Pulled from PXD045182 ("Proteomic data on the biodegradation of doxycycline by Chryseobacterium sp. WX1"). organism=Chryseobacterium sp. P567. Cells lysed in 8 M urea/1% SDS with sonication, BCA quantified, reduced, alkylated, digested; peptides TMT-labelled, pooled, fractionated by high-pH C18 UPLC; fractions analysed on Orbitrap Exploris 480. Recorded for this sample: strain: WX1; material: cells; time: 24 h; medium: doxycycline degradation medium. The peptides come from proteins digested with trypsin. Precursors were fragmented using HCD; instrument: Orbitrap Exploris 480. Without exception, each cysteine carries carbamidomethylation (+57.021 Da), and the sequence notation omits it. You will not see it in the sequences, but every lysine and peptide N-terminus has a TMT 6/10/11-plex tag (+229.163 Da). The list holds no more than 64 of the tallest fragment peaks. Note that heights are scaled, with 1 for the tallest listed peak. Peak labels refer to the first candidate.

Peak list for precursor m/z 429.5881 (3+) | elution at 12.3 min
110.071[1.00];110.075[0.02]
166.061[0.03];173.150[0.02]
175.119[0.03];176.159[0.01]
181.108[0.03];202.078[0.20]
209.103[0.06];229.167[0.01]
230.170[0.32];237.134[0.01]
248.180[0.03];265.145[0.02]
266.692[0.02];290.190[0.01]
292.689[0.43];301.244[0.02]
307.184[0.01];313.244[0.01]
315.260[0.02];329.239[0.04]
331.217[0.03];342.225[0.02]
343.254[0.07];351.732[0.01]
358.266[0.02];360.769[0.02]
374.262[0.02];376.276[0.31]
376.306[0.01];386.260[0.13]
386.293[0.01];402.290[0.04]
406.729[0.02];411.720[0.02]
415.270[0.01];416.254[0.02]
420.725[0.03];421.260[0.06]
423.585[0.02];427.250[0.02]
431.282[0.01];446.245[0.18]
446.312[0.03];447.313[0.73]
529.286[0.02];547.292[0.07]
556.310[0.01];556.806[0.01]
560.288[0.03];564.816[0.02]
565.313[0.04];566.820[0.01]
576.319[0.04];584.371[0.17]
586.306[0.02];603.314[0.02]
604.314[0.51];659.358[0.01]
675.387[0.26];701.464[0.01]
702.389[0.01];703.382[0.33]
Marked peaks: 376.276: y1 +K | 447.313: y2 +A | 584.371: y3 +H | 292.689: y3^2 | 342.225: y4^2 +V | 421.260: y6^2 +TG | 331.217: b1 +T | 446.245: b2 +D | 547.292: b3 +T | 604.314: b4 +G | 703.382: b5 +V | 420.725: b6^2 +H | 358.266: y1-H2O | 529.286: b3-H2O | 586.306: b4-H2O | 411.720: b6-H2O^2 | 576.319: a4 | 675.387: a5 | 423.585: parent-H2O^3 | 181.108: int HA-CO | 209.103: int HA | 237.134: int VH | 110.071: immonium H | 230.170: tag ion
Call: TDTGVHAK [99%]
Theoretical neutral mass: 1285.7396 Da
Mass error: +2.2 ppm
Matched intensity: 81%